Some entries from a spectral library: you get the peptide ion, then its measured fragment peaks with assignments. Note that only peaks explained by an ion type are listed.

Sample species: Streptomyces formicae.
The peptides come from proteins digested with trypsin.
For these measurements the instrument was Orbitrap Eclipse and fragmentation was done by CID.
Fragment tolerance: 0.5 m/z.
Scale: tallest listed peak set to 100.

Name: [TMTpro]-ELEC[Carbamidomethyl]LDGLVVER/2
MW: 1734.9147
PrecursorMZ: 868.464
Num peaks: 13
434.3 18 b1
547.3 7 b2
672.4 100 y6
676.4 22 b3
836.4 9 b4
859.4 13 prec-H2O++
1060.6 16 y9
1064.5 85 b6
1121.5 12 b7
1189.5 12 y10
1234.7 13 b8
1302.6 24 y11
1333.7 12 b9
Match confidence: near certain

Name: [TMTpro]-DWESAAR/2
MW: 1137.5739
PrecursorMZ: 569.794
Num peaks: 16
175.1 6 y1
229.1 4 y2-NH3
387.1 4 y4-NH3
404.3 46 y4
420.3 84 b1
560.9 37 prec-H2O++
606.3 6 b2
719.4 100 y6
720.4 7 y6 isotope
735.4 59 b3
804.4 6 b4-H2O
822.4 11 b4
875.4 5 b5-H2O
893.5 19 b5
964.5 31 b6
965.4 4 b6 isotope
Match confidence: near certain